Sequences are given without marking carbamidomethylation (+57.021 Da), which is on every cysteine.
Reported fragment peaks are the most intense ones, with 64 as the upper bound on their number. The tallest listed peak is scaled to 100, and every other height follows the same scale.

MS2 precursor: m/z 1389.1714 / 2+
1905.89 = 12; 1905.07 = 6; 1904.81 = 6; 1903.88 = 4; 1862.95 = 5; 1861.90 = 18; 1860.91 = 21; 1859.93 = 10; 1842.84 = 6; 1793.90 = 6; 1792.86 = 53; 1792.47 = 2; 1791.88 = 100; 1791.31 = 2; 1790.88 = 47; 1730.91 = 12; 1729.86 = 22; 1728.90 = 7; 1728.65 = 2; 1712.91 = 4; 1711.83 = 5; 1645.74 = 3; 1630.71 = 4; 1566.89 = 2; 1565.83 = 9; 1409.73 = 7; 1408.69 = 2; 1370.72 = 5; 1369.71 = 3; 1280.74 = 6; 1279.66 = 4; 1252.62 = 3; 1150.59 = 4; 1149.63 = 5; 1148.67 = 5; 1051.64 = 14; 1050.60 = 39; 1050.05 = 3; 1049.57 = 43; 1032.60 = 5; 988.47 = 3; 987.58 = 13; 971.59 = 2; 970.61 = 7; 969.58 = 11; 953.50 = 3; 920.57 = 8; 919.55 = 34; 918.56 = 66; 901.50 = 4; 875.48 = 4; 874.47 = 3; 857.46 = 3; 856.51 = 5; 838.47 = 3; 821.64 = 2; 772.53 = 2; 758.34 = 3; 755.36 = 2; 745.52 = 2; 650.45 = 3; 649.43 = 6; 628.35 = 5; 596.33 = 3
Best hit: TTDVTGAVELPEGVEMVMPGDNIQFK
Probability: 0.90
Elemental formula: C120H193N29O42S2
Precursor mass error: -0.6 ppm
Explained intensity: 41%
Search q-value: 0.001
Protein match: Elongation factor Tu (tuf, A0A1E7YQP0)
Position in protein: 337-362
Protein's organism: Acidithiobacillus caldus
Neutral mass: 2776.328 Da
Order not shown by the fragments: T1-V8, P11-V14, P19-D21, N22-K26
Peak assignments: 918.56: y8, 1790.88: y16, 1049.57: y9, 919.55: y8 isotope, 987.58: b10, 969.58: b10-H2O, 1859.93: b18, 1728.90: b17, 970.61: b10-H2O isotope, 649.43: y5, 628.35: b7-H2O, 856.51: b9-H2O, 1148.67: y10, 1032.60: y9-NH3, 901.50: y8-NH3, 1279.66: y11, 1252.62: b13-H2O, 988.47: b10 isotope, 650.45: y5 isotope, 874.47: b9, 1369.71: b14, 1408.69: y12, 745.52: b8

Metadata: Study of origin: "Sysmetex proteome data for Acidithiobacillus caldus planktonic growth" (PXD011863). Material from Acidithiobacillus caldus was analysed. Conditions of this sample: material: planktonic cells. Proteolysis: trypsin. Spectrometer: LTQ Orbitrap Elite. Fragment m/z values are accurate only to about 0.5.